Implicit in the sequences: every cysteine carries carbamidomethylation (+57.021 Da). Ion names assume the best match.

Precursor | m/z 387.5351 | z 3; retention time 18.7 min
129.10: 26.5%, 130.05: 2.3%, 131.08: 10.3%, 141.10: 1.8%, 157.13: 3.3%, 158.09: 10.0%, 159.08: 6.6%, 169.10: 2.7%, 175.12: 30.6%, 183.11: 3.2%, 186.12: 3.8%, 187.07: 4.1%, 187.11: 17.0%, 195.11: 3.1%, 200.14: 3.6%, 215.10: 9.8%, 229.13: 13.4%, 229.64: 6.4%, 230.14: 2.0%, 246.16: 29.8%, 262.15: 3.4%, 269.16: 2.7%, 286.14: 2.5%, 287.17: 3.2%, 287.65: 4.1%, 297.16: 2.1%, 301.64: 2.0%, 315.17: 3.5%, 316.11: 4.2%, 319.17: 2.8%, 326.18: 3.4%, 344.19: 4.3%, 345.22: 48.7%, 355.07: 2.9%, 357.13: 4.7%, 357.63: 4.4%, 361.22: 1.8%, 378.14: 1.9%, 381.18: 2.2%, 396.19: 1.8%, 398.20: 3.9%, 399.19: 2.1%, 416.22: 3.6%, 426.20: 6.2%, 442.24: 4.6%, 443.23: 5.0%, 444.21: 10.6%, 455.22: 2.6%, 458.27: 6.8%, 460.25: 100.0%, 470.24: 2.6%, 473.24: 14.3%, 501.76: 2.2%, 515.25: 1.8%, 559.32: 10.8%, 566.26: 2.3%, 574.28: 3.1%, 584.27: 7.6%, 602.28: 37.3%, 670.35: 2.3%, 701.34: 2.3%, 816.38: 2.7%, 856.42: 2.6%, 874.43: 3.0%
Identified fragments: y1 +R at 175.12, y2 +A at 246.16, y3 +V at 345.22, y4 +D at 460.25, y5 +V at 559.32, y8 +GEE at 874.43, y9 2+ +K at 501.76, b2 +SA at 159.08, b3 +K at 287.17, b4 +G at 344.19, b5 +E at 473.24, b6 +E at 602.28, b6 2+ at 301.64, b7 +V at 701.34, b8 +D at 816.38, y1-NH3 at 158.09, y2-NH3 at 229.13, y4-H2O at 442.24, y4-NH3 at 443.23, y6-H2O at 670.35, y8-H2O at 856.42, b3-H2O at 269.16, b4-H2O at 326.18, b5-H2O at 455.22, b6-H2O at 584.27, a2 at 131.08, a6 at 574.28, int KG at 186.12, int GE at 187.07, int VD-CO at 187.11, int AK at 200.14, int VD at 215.10, int DVA at 286.14, int KGE-H2O at 297.16, int KGE at 315.17, int GEE at 316.11, int KGEE at 444.21
Peptide call: SAKGEEVDVAR (prob. 99%)
Modified residues: none; Taxon: Homo sapiens; Stretches of unproven order: S1-A2

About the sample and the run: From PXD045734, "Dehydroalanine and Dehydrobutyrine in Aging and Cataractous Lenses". Origin (species): Homo sapiens. The sample: material: lens fiber cells; extract: urea-insoluble fraction. The protein sample was treated with trypsin for digestion. The mass spectrometer used was Q Exactive, with HCD as the fragmentation method.